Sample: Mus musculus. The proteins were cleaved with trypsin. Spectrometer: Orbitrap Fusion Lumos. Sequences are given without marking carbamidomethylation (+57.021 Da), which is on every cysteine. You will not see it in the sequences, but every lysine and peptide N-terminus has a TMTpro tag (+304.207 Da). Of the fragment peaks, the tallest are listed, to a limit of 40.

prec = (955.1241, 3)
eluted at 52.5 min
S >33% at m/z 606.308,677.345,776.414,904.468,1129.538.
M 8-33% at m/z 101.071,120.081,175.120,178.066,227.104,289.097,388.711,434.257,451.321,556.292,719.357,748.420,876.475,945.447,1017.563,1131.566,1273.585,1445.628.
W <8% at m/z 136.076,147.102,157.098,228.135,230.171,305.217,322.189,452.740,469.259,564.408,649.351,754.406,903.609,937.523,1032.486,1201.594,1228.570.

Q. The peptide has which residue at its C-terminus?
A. R = arginine.

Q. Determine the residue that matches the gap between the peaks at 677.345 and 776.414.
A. The peaks are 99.069 apart, matching valine (V) with residue mass 99.068.

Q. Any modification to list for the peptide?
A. No reportable modification.

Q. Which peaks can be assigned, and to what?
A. y1+ = 175.120, y2+ = 322.189, y3+ = 469.259, y4+ = 556.292, y5+ = 719.357, y7+ = 945.447, y8+ = 1032.486, y9+ = 1129.538, y11+ = 1273.585, y13+ = 1445.628, b1+ = 434.257, b3+ = 606.308, b4+ = 677.345, b5+ = 776.414, b6+ = 904.468, b7+ = 1017.563, a4+ = 649.351, a5+ = 748.420, a6+ = 876.475, PE internal = 227.104, VQ internal = 228.135, CQ internal = 289.097, Q immonium = 101.071, F immonium = 120.081, Y immonium = 136.076, cleaved tag = 305.217

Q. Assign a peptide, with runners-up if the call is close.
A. EGDAVQLLCQGDGSPSPEYSFFR (confidence 99%)

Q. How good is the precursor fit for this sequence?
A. The m/z calculates to 955.1224, so the error is +1.7 ppm.

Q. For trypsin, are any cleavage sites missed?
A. Zero.

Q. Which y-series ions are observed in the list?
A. y1, y2, y3, y4, y5, y7, y8, y9, y11 and y13.

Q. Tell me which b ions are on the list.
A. b1, b3, b4, b5, b6 and b7.